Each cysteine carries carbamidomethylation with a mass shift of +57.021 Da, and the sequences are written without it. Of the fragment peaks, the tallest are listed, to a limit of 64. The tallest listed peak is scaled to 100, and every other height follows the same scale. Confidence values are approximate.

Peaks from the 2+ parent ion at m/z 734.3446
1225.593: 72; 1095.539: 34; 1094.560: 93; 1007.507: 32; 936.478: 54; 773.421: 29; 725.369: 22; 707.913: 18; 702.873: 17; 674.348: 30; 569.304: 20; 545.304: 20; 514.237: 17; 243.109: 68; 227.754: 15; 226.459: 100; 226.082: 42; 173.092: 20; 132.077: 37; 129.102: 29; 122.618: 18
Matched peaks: y4 (545.304); y5 (674.348); y6 (773.421); y7 (936.478); y8 (1007.507); y9 (1094.560); y10 (1225.593); b2 (243.109); b2-NH3 (226.082)
Leading candidate: NQMSAYVELQER [0.99]
Modifications: none | Chemical formula: C61H98N18O22S | Precursor error: -5.3 ppm | Backbone bonds with an ion: 7 of 11 | Measured neutral mass: 1466.675 Da | Residues whose order the peaks leave open: N1-Q2, L9-R12

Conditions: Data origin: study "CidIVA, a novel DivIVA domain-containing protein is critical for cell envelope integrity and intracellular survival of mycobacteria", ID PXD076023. Experimental condition: organism: Mycobacterium smegmatis; material: cell lysate immunoprecipitate; treatment: anti-FLAG pull-down; time: 12 h growth. enzyme=trypsin. The instrument in this experiment was orbitrap; ions were fragmented by HCD.